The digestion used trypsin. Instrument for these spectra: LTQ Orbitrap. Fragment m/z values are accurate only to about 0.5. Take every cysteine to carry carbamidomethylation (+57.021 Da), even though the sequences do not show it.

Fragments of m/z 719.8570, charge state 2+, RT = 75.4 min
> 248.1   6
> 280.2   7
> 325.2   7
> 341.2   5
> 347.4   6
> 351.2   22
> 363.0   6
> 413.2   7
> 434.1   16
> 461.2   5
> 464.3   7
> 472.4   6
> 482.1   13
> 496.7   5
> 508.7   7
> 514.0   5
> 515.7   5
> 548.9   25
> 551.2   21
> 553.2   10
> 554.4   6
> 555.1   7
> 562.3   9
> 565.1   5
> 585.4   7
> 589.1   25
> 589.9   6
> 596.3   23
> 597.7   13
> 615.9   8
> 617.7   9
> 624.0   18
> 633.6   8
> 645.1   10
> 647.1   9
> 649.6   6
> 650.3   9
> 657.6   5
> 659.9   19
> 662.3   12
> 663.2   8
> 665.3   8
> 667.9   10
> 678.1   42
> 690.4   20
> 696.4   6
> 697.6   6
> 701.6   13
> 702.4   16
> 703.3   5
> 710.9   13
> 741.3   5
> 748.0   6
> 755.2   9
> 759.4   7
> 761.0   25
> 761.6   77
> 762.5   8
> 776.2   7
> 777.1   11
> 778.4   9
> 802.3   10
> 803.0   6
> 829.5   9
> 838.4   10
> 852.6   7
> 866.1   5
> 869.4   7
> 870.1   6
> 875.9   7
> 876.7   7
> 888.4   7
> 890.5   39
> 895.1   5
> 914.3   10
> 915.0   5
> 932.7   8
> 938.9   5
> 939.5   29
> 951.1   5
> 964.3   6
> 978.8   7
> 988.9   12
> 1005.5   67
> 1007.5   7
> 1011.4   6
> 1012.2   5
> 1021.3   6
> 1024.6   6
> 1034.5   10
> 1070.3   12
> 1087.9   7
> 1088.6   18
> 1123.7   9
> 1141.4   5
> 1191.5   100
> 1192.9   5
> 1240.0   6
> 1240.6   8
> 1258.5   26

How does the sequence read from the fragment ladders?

Precursor m/z 719.8570 at 2+ works out to 1437.699 Da neutral mass.

y ions in order from the C-terminus, measured from water plus a proton (19.018):
y2 280.2: +261.2 = perhaps C(+57.02) + T, or F + N, or M(+15.99) + N (order unknown)
y3 351.2: +71.0 = A
y4 464.3: +113.1 = L/I
y5 551.2: +86.9 = S
y7 761.6: +210.4 = perhaps L/I + P (order unknown)
y8 890.5: +128.9 = E
y9 1005.5: +115.0 = D
y10 1191.5: +186.0 = W
Remainder from the last y ion to MH+: 247.2 = perhaps C(+57.02) + S (order unknown)

The b series goes from the N-terminus, and its starting value is a proton (1.007):
b2 248.1: +247.1 = perhaps C(+57.02) + S (order unknown)
b3 434.1: +186.0 = W
b4 548.9: +114.8 = D
b5 678.1: +129.2 = E
b7 888.4: +210.3 = perhaps L/I + P (order unknown)
b? 1258.5: +370.1 = an unresolved gap
Last b ion to whole peptide (MH+, less water): 162.2 = an unresolved gap

Joining the ladders at b 1258.5 and y 280.2: 99.0 = V

Combined: [gap 247.1]WDE[gap 210.3]SLAV[gap 162.2]. These steps give only the mass of each gap. Read L as L or I.

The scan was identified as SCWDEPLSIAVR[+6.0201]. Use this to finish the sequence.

247.1 = SC[+57.0215] (calculated 247.063)
210.3 = PL (calculated 210.137)
162.2 = R[+6.0201] (calculated 162.121)
The whole peptide comes to 1437.702 Da, against 1437.699 measured.

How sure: 0.99
Interpreted peaks:
b2 248.1
y2 280.2
y3 351.2
b3 434.1
y4 464.3
b4 548.9
y5 551.2
y10^2 596.3
b5 678.1
prec-H2O^2 710.9
y7 761.6
y7 iso1 762.5
b7 888.4
y8 890.5
y9 1005.5
b9-H2O 1070.3
b10-H2O 1141.4
y10 1191.5
b11-H2O 1240.6
b11 1258.5